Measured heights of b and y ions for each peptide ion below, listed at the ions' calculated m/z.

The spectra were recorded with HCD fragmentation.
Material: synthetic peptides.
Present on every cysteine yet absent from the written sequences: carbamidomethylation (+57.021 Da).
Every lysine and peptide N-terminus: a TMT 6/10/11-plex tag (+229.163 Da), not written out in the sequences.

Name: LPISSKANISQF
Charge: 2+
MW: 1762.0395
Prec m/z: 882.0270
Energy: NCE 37
m/e & Abundance & label \\
166.0863 & 10 & y1 \\
294.1448 & 20 & y2 \\
343.2543 & 999 & b1 \\
381.1768 & 10 & y3 \\
440.3070 & 60 & b2 \\
542.8602 & 70 & b6(2+) \\
553.3911 & 90 & b3 \\
578.3787 & 70 & b7(2+) \\
635.4002 & 420 & b8(2+) \\
640.4232 & 50 & b4 \\
691.9422 & 150 & b9(2+) \\
710.9035 & 20 & y11(2+) \\
727.4551 & 30 & b5 \\
735.4583 & 150 & b10(2+) \\
799.4875 & 90 & b11(2+) \\
1036.5989 & 40 & y7 \\
1084.7130 & 10 & b6 \\
1123.6309 & 50 & y8 \\
1155.7501 & 10 & b7 \\
1210.6630 & 100 & y9 \\
1269.7931 & 30 & b8 \\
1323.7469 & 20 & y10 \\
1420.7998 & 400 & y11 \\

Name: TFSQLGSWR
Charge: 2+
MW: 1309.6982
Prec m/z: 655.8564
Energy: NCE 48
m/e & Abundance & label \\
175.1190 & 999 & y1 \\
331.2179 & 559 & b1 \\
361.1983 & 170 & y2 \\
448.2303 & 70 & y3 \\
478.2863 & 430 & b2 \\
505.2518 & 140 & y4 \\
565.3184 & 450 & b3 \\
618.3358 & 110 & y5 \\
693.3769 & 539 & b4 \\
746.3944 & 40 & y6 \\
806.4610 & 90 & b5 \\
833.4265 & 80 & y7 \\
863.4824 & 100 & b6 \\
980.4948 & 80 & y8 \\
1136.5938 & 20 & b8 \\

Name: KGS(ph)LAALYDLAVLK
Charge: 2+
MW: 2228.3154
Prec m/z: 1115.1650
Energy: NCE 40
m/e & Abundance & label \\
376.2757 & 999 & y1 \\
489.3598 & 669 & y2 \\
587.4281 & 420 & b1 \\
588.4282 & 440 & y3 \\
590.3488 & 50 & b7(2+) \\
644.4496 & 170 & b2 \\
659.4653 & 180 & y4 \\
729.3939 & 120 & b9(2+) \\
772.5494 & 390 & y5 \\
785.9360 & 70 & b10(2+) \\
887.5764 & 190 & y6 \\
995.5691 & 60 & b5 \\
1050.6396 & 140 & y7 \\
1234.7609 & 130 & y9 \\
1305.7980 & 70 & y10 \\

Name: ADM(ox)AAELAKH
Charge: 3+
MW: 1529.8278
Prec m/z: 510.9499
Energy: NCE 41
m/e & Abundance & label \\
156.0768 & 999 & y1 \\
257.1710 & 140 & y2(2+) \\
292.6895 & 160 & y3(2+) \\
301.2073 & 80 & b1 \\
349.2315 & 120 & y4(2+) \\
413.7528 & 30 & y5(2+) \\
416.2343 & 490 & b2 \\
449.2714 & 10 & y6(2+) \\
484.7899 & 20 & y7(2+) \\
513.3347 & 420 & y2 \\
563.2697 & 330 & b3 \\
584.3718 & 430 & y3 \\
634.3068 & 390 & b4 \\
688.3864 & 30 & b9(2+) \\
697.4558 & 170 & y4 \\
705.3439 & 150 & b5 \\
826.4984 & 80 & y5 \\
834.3865 & 170 & b6 \\
897.5355 & 30 & y6 \\
947.4705 & 10 & b7 \\

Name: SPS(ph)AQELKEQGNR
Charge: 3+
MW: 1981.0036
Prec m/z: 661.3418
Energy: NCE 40
m/e & Abundance & label \\
175.1190 & 739 & y1 \\
317.2022 & 999 & b1 \\
346.1833 & 130 & y3 \\
414.2550 & 50 & b2 \\
474.2419 & 380 & y4 \\
480.7748 & 80 & y6(2+) \\
537.3169 & 390 & y7(2+) \\
601.8382 & 110 & y8(2+) \\
603.2845 & 150 & y5 \\
665.8674 & 60 & y9(2+) \\
701.3860 & 210 & y10(2+) \\
847.4318 & 50 & b11(2+) \\
960.5424 & 60 & y6 \\

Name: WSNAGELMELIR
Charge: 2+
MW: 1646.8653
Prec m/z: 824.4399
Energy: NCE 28
m/e & Abundance & label \\
175.1190 & 799 & y1 \\
288.2030 & 80 & y2 \\
401.2871 & 579 & y3 \\
416.2495 & 779 & b1 \\
503.2816 & 300 & b2 \\
530.3297 & 90 & y4 \\
617.3245 & 280 & b3 \\
661.3702 & 140 & y5 \\
688.3616 & 310 & b4 \\
745.3831 & 90 & b5 \\
774.4542 & 450 & y6 \\
874.4257 & 689 & b6 \\
960.5182 & 400 & y8 \\
987.5097 & 400 & b7 \\
1031.5554 & 300 & y9 \\
1118.5502 & 240 & b8 \\
1145.5983 & 240 & y10 \\
1232.6304 & 999 & y11 \\
1247.5928 & 619 & b9 \\
1360.6769 & 410 & b10 \\
1473.7609 & 370 & b11 \\

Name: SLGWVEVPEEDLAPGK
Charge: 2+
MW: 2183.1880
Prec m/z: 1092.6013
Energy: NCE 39
m/e & Abundance & label \\
317.2022 & 290 & b1 \\
376.2757 & 200 & y1 \\
430.2863 & 160 & b2 \\
433.2972 & 60 & y2 \\
487.3078 & 300 & b3 \\
530.3500 & 999 & y3 \\
601.3871 & 160 & y4 \\
673.3871 & 230 & b4 \\
714.4711 & 70 & y5 \\
772.4555 & 140 & b5 \\
829.4981 & 20 & y6 \\
901.4981 & 280 & b6 \\
1000.5665 & 110 & b7 \\
1184.6360 & 70 & y9 \\

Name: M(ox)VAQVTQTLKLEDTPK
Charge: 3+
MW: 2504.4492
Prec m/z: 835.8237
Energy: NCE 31
m/e & Abundance & label \\
376.2757 & 250 & y1 \\
377.2056 & 125 & b1 \\
473.3285 & 500 & y2 \\
574.3762 & 999 & y3 \\
644.8975 & 125 & y7(2+) \\
689.4031 & 125 & y4 \\
751.9633 & 125 & y9(2+) \\
787.9706 & 250 & b10(2+) \\
818.4457 & 250 & y5 \\
844.5127 & 125 & b11(2+) \\
866.5165 & 125 & y11(2+) \\
931.5298 & 125 & y6 \\
966.5474 & 500 & b13(2+) \\
1015.5985 & 125 & y14(2+) \\

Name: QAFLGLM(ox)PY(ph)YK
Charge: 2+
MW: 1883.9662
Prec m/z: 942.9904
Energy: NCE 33
m/e & Abundance & label \\
358.2288 & 490 & b1 \\
376.2757 & 360 & y1 \\
429.2659 & 480 & b2 \\
539.3391 & 160 & y2 \\
576.3343 & 619 & b3 \\
655.3269 & 10 & y8(2+) \\
689.4184 & 569 & b4 \\
746.4398 & 360 & b5 \\
782.3687 & 30 & y3 \\
859.5239 & 609 & b6 \\
879.4215 & 999 & y4 \\
1006.5593 & 300 & b7 \\
1026.4569 & 130 & y5 \\
1139.5409 & 30 & y6 \\
1196.5624 & 140 & y7 \\
1309.6465 & 60 & y8 \\
1456.7148 & 30 & y9 \\
1509.7051 & 20 & b10 \\
1527.7520 & 50 & y10 \\

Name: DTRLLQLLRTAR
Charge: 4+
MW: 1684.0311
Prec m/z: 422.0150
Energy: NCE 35
m/e & Abundance & label \\
175.1190 & 40 & y1 \\
246.1561 & 10 & y2 \\
301.6766 & 30 & b3(2+) \\
345.1971 & 450 & b1 \\
347.2037 & 50 & y3 \\
358.2186 & 10 & b4(2+) \\
365.2401 & 20 & y6(2+) \\
413.9384 & 20 & y10(3+) \\
414.7607 & 40 & b5(2+) \\
429.2694 & 60 & y7(2+) \\
446.2448 & 10 & b2 \\
446.9521 & 10 & b9(3+) \\
447.6210 & 999 & y11(3+) \\
478.7899 & 100 & b6(2+) \\
485.8115 & 80 & y8(2+) \\
535.3320 & 30 & b7(2+) \\
542.3535 & 100 & y9(2+) \\

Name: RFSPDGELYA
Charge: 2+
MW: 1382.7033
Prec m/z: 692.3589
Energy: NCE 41
m/e & Abundance & label \\
253.1183 & 330 & y2 \\
386.2713 & 190 & b1 \\
416.7294 & 849 & b5(2+) \\
445.2401 & 220 & b6(2+) \\
509.7614 & 999 & b7(2+) \\
533.3397 & 30 & b2 \\
566.3034 & 120 & b8(2+) \\
620.3718 & 60 & b3 \\
717.4245 & 30 & b4 \\
832.4515 & 639 & b5 \\
889.4730 & 290 & b6 \\
1018.5155 & 979 & b7 \\
1131.5996 & 70 & b8 \\

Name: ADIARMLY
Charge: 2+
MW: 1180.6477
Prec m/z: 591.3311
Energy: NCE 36
m/e & Abundance & label \\
182.0812 & 143 & y1 \\
295.1652 & 111 & y2 \\
301.2073 & 95 & b1 \\
378.7319 & 650 & b5(2+) \\
416.2343 & 777 & b2 \\
426.2057 & 32 & y3 \\
444.2522 & 333 & b6(2+) \\
500.7942 & 222 & b7(2+) \\
529.3184 & 602 & b3 \\
582.3068 & 111 & y4 \\
600.3555 & 317 & b4 \\
653.3439 & 111 & y5 \\
756.4565 & 16 & b5 \\
766.4280 & 999 & y6 \\
881.4550 & 254 & y7 \\

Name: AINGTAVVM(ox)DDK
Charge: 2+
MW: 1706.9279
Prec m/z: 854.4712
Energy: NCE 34
m/e & Abundance & label \\
301.2073 & 509 & b1 \\
376.2757 & 999 & y1 \\
414.2914 & 420 & b2 \\
491.3027 & 519 & y2 \\
528.3343 & 220 & b3 \\
585.3558 & 120 & b4 \\
606.3297 & 120 & y3 \\
686.4034 & 210 & b5 \\
753.3651 & 60 & y4 \\
757.4406 & 290 & b6 \\
852.4334 & 70 & y5 \\
856.5090 & 350 & b7 \\
951.5018 & 50 & y6 \\
955.5774 & 190 & b8 \\
1123.5867 & 20 & y8 \\
1180.6082 & 30 & y9 \\
1217.6398 & 50 & b10 \\
1294.6510 & 40 & y10 \\
1332.6666 & 80 & b11 \\